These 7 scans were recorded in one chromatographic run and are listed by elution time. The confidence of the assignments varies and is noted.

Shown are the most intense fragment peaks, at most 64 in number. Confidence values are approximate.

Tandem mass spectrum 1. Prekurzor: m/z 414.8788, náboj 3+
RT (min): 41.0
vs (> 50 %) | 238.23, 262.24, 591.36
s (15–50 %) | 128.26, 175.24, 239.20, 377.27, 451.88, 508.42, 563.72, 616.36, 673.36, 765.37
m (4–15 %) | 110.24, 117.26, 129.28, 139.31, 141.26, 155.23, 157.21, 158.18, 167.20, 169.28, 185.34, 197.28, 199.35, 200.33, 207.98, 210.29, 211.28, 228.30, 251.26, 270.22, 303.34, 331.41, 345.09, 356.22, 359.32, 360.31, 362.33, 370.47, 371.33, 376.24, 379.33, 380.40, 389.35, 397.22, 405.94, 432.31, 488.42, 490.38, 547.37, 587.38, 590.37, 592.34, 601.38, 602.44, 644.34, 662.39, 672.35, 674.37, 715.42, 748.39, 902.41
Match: VQLHW[Dioxidation]DEKR (90%)
Formula: C54H83N17O17; Error: -0.6 ppm
Fragment matches: 175.24 -> y1 | 303.34 -> y2 | 432.31 -> y3 | 547.37 -> y4 | 765.37 -> y5 | 902.41 -> y6 | 451.88 -> y6++ | 508.42 -> y7++ | 228.30 -> b2 | 157.21 -> y1-H2O | 210.29 -> b2-H2O | 110.24 -> imm H

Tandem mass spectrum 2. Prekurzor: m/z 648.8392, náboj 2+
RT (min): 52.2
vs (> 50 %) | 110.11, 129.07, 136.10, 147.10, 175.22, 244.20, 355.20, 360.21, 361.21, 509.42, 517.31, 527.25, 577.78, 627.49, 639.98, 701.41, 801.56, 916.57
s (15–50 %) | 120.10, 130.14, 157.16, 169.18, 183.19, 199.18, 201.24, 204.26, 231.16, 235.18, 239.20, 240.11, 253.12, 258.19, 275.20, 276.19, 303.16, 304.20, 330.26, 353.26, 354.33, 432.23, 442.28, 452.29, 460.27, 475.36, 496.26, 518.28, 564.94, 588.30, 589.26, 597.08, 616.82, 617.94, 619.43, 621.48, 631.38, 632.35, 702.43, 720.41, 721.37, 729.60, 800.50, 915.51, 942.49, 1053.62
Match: unknown

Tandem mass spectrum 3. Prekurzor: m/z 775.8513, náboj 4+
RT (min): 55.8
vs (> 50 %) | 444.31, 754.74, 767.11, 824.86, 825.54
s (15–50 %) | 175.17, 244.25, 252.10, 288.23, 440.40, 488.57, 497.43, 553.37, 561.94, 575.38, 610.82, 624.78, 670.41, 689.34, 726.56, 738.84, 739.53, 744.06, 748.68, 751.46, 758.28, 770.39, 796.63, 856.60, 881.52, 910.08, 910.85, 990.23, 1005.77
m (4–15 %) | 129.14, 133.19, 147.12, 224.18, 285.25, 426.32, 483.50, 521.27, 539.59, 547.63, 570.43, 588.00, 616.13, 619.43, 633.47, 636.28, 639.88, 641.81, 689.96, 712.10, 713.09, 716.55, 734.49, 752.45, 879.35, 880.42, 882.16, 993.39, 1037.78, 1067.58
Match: M[Oxidation]HVHDENNEC[Carbamidomethyl]GIGDVVEIREC[Trioxidation]RPLSK (85%)
Formula: C124H202N40O47S3; Error: -1.5 ppm
Fragment matches: 147.12 -> y1 | 444.31 -> y4 | 751.46 -> y6 | 639.88 -> y10++ | 796.63 -> y13++ | 824.86 -> y14++ | 881.52 -> y15++ | 910.08 -> y16++ | 990.23 -> y17++ | 285.25 -> b2 | 521.27 -> b4 | 636.28 -> b5 | 879.35 -> b7 | 440.40 -> b7++ | 993.39 -> b8 | 497.43 -> b8++ | 561.94 -> b9++ | 641.81 -> b10++ | 670.41 -> b11++ | 129.14 -> y1-H2O | 426.32 -> y4-H2O | 575.38 -> y9++ or b15+++ | 689.34 -> y11++ or b18+++

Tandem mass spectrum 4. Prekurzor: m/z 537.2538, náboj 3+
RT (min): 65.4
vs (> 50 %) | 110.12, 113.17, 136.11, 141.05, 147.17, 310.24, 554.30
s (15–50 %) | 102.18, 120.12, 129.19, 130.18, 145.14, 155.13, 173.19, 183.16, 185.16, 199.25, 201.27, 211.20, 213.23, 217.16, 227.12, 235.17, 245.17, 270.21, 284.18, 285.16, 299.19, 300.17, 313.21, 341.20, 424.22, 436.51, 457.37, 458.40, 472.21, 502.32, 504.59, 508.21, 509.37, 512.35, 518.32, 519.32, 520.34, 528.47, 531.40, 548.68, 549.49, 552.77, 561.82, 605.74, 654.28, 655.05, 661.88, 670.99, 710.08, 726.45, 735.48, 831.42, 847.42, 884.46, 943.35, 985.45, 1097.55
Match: [Delta:H(2)C(2)]-GGEAFHTGC[Carbamidomethyl]IPFYK (90%)
Error: +0.0 ppm
Fragment matches: 147.17 -> y1 | 310.24 -> y2 | 457.37 -> y3 | 554.30 -> y4 | 884.46 -> y7 | 985.45 -> y8 | 561.82 -> y9++ | 424.22 -> y10+++ | 670.99 -> y11++ | 735.48 -> y12++ | 141.05 -> b2 | 270.21 -> b3 | 341.20 -> b4 | 943.35 -> b9 | 472.21 -> b9++ | 129.19 -> y1-H2O | 661.88 -> y11-H2O++ | 113.17 -> a2 | 313.21 -> b6++ or a4 | 726.45 -> b7 or y12-H2O++ | 531.40 -> p-H2O+++ | 110.12 -> imm H | 120.12 -> imm F | 136.11 -> imm Y

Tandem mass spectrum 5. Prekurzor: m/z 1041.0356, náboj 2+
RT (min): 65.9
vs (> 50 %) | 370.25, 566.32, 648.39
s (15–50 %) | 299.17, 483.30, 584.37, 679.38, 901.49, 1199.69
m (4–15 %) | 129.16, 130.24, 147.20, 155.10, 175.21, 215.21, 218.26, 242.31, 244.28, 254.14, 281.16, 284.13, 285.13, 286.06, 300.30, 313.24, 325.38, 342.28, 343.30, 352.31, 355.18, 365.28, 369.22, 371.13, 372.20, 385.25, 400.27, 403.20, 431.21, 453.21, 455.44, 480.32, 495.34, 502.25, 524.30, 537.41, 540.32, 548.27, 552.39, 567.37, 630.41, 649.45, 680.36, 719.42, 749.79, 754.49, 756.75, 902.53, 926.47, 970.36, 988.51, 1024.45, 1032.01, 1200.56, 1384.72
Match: [Delta:H(2)C(2)]-AGSGALTLGQPNSPGVPADFAK (90%)
Error: -1.1 ppm
Fragment matches: 147.20 -> y1 | 218.26 -> y2 | 365.28 -> y3 | 480.32 -> y4 | 648.39 -> y6 | 901.49 -> y9 | 988.51 -> y10 | 1199.69 -> y12 | 1384.72 -> y14 | 155.10 -> b2 | 242.31 -> b3 | 299.17 -> b4 | 370.25 -> b5 | 483.30 -> b6 | 584.37 -> b7 | 754.49 -> b9 | 129.16 -> y1-H2O | 630.41 -> y6-H2O | 281.16 -> b4-H2O | 352.31 -> b5-H2O | 566.32 -> b7-H2O | 679.38 -> b8-H2O | 342.28 -> a5 | 455.44 -> a6 | 1032.01 -> p-H2O++ | 371.13 -> b5 isotope | 567.37 -> b7-H2O isotope | 649.45 -> y6 isotope | 680.36 -> b8-H2O isotope | 902.53 -> y9 isotope | 1200.56 -> y12 isotope

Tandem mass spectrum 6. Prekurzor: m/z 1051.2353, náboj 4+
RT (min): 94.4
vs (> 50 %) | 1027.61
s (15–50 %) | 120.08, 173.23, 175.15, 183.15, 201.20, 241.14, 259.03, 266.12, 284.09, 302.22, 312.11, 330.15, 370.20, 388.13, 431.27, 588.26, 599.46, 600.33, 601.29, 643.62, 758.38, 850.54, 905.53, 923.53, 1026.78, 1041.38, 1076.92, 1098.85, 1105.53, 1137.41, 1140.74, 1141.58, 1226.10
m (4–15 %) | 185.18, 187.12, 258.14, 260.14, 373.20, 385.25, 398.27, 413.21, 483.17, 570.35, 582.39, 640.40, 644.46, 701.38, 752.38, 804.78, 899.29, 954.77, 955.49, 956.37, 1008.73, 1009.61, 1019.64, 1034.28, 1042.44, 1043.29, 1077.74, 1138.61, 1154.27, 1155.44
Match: EATFQTTEPTRDEFPLGEAGDVM[Oxidation]FNDMIASYYINRR with an M+1 precursor (45%); else EATFQTTEPTRDEFPLGEAGDVM[Oxidation]FN[Deamidated]DMIASYYINRR (25%); else EATFQ[Deamidated]TTEPTRDEFPLGEAGDVM[Oxidation]FNDMIASYYINRR (5%)
Fragment matches under the best match: 175.15 -> y1 | 701.38 -> y11++ | 905.53 -> y14++ | 1076.92 -> y18++ | 1140.74 -> y19++ | 1226.10 -> y21++ | 1098.85 -> y28+++ | 201.20 -> b2 | 302.22 -> b3 | 183.15 -> b2-H2O | 431.27 -> b4-H2O | 173.23 -> a2 | 120.08 -> imm F

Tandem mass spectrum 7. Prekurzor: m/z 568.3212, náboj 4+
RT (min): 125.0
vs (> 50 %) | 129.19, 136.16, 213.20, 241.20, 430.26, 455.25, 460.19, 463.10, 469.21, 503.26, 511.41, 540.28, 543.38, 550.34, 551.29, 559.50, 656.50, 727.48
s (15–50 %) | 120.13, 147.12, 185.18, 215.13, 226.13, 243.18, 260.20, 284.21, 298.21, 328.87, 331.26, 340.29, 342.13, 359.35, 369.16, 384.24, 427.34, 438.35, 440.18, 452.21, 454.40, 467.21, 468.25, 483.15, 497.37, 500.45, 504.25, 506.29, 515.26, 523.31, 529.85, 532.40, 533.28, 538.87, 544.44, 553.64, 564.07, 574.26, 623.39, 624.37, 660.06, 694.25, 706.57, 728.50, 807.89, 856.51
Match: [Delta:H(2)C(2)]-VDFDADKLKENLEALLVALK (85%)
Error: -0.6 ppm
Fragment matches: 147.12 -> y1 | 260.20 -> y2 | 331.26 -> y3 | 430.26 -> y4 | 543.38 -> y5 | 656.50 -> y6 | 328.87 -> y6++ | 856.51 -> y8 | 241.20 -> b2 | 503.26 -> b4 | 574.26 -> b5 | 529.85 -> b9++ | 807.89 -> b14++ | 213.20 -> a2 | 727.48 -> y7 or y13++ | 564.07 -> p-H2O++++ | 120.13 -> imm F | 504.25 -> b4 isotope | 544.44 -> y5 isotope

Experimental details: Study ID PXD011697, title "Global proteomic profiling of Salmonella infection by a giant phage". In terms of species, the sample is from Salmonella phage SPN3US. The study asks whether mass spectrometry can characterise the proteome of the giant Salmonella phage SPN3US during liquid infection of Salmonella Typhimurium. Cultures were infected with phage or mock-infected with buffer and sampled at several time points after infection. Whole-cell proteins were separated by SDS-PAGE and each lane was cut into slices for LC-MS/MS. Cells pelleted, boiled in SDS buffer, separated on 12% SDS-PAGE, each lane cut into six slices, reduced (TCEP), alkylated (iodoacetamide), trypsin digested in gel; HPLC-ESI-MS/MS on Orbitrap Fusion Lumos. The sample: material: cells; medium: M9CA medium with glucose. The protease here was trypsin. Source instrument: Orbitrap Fusion Lumos. Fragment masses are of low resolution, good to about 0.5 m/z.